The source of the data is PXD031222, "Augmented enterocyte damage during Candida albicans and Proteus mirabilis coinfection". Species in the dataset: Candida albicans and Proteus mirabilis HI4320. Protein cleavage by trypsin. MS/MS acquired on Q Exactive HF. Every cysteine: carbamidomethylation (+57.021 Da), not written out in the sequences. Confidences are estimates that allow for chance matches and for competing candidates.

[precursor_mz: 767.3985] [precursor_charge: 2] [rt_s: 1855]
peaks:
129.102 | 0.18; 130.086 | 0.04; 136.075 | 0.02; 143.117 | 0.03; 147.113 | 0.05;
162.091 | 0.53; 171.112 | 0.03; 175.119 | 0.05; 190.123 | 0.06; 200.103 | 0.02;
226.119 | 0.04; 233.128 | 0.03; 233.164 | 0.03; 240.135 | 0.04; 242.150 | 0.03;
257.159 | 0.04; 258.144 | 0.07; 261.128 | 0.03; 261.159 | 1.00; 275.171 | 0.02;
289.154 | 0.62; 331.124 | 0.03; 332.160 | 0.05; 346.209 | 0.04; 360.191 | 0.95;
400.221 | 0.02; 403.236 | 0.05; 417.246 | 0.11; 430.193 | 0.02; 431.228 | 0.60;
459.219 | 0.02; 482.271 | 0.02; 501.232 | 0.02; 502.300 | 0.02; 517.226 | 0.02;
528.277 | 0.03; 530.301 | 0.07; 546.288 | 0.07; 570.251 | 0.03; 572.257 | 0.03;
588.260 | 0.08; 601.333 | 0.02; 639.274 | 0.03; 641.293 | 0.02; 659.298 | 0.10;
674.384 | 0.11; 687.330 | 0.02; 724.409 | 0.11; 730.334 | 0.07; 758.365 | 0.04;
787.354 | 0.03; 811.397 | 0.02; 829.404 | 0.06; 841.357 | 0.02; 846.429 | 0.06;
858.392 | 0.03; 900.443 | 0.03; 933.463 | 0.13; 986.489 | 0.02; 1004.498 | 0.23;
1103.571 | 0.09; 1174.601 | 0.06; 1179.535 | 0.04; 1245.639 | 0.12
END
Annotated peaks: 129.102 y1-18, 130.086 y1-17, 136.075 immonium Y, 143.117 internal AV-28, 147.113 y1, 171.112 internal AV, 200.103 internal AQ, 242.150 internal AAV, 257.159 y2-18, 258.144 y2-17, 261.159 a2, 275.171 y2, 289.154 b2, 331.124 internal ASGD, 346.209 y3, 360.191 b3, 400.221 y4-17, 403.236 a4, 417.246 y4, 430.193 internal GDKE, 431.228 b4, 502.300 a5, 528.277 y5-18, 530.301 b5, 546.288 y5, 601.333 b6, 674.384 y6, 829.404 y8-17, 846.429 y8, 933.463 y9, 986.489 y10-18, 1004.498 y10, 1103.571 y11, 1174.601 y12, 1245.639 y13
Leading candidate: (+26.02)-VYAAVASGDKEAAQK - 90%
Mods: an acetaldehyde adduct on the N-terminus
Theoretical neutral mass: 1532.7835 Da
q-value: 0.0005
Organism: Proteus mirabilis